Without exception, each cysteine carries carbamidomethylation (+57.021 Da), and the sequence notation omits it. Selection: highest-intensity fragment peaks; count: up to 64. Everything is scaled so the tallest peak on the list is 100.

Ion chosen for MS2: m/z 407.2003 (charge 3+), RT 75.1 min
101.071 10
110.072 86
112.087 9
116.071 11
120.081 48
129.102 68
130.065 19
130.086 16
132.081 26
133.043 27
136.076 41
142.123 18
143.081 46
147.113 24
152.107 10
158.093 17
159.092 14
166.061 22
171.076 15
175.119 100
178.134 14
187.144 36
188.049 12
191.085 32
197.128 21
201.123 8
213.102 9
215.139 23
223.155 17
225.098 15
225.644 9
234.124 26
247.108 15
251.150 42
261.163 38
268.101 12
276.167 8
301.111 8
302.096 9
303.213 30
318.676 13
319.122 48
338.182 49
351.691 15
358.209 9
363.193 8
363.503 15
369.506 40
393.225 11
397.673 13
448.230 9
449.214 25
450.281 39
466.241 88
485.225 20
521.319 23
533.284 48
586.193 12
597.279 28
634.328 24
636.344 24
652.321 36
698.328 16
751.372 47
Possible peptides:
1. LHSMDDAFKR (confidence 99%)
PTMs: none | Mass error: -2.0 ppm | Share of listed intensity explained: 39% | Cleavages seen: 9 of 9 | Protein: Leucine-rich repeat and coiled-coil domain-containing protein 1 (LRRCC1, Q9C099) | Location: 953-962 | Residues whose order the peaks leave open: none
Fragment annotation:
- y1, 175.119
- y2, 303.213
- y3, 450.281
- y3++, 225.644
- y4, 521.319
- y4++, 261.163
- y5, 636.344
- y5++, 318.676
- y6, 751.372
- y8++, 485.225
- y9+++, 369.506
- b2, 251.150
- b3, 338.182
- y1-NH3, 158.093
- a2, 223.155
- int DDA, 302.096
- imm(H), 110.072
- imm(R-NH3), 112.087
- imm(F), 120.081

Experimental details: The sample was obtained from Homo sapiens. Sample conditions: material: ejaculated spermatozoa. The peptides come from proteins digested with trypsin. Fragmentation = HCD.